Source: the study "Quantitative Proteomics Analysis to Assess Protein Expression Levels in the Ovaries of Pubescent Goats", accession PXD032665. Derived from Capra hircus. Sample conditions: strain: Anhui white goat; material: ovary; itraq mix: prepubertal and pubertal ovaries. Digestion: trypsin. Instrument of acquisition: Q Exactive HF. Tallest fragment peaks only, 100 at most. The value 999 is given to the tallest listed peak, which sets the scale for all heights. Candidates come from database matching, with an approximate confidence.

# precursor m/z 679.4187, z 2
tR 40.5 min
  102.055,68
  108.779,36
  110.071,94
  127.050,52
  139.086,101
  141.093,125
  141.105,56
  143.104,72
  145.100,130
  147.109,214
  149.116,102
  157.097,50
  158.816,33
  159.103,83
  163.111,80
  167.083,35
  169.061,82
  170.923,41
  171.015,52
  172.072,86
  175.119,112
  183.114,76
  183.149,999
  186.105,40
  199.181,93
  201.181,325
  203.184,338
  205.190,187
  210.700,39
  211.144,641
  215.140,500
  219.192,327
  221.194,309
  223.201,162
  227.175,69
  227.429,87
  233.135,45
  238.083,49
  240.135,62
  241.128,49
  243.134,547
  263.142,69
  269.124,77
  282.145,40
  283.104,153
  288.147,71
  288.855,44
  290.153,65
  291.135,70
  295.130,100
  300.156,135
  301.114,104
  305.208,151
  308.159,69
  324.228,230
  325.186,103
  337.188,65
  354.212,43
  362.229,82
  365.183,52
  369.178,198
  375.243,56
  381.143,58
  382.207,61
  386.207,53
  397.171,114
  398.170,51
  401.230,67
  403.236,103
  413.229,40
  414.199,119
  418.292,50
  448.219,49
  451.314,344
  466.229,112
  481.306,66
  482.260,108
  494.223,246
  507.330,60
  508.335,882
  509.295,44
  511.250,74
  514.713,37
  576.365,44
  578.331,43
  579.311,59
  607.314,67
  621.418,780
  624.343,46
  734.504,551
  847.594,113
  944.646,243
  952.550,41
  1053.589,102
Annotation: 102.055: Imm-E; 215.140: a2; 243.134: b2; 269.124: int. GNP; 282.145: b3-H2O; 283.104: int. EGN-H2O; 300.156: b3; 301.114: int. EGN; 324.228: int. PII; 325.186: int. NPI; 382.207: int. GNPI; 397.171: b4-NH3; 398.170: int. EGNP; 414.199: b4; 451.314: y1; 494.223: b5-NH3; 508.335: y2; 511.250: b5; 607.314: b6-NH3; 621.418: y3; 624.343: b6; 734.504: y4; 847.594: y5; 944.646: y6
Proposed peptides:
1) LEGNPIILGK[iTRAQ8plex] | 0.99
PTMs: an iTRAQ 8-plex tag on K10; Calculated monoisotopic mass: 1356.8284 Da; Error: -4.1 ppm; Explained intensity: 42%; Bonds covered: 8 of 9; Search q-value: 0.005; Precursor neutral mass: 1356.823 Da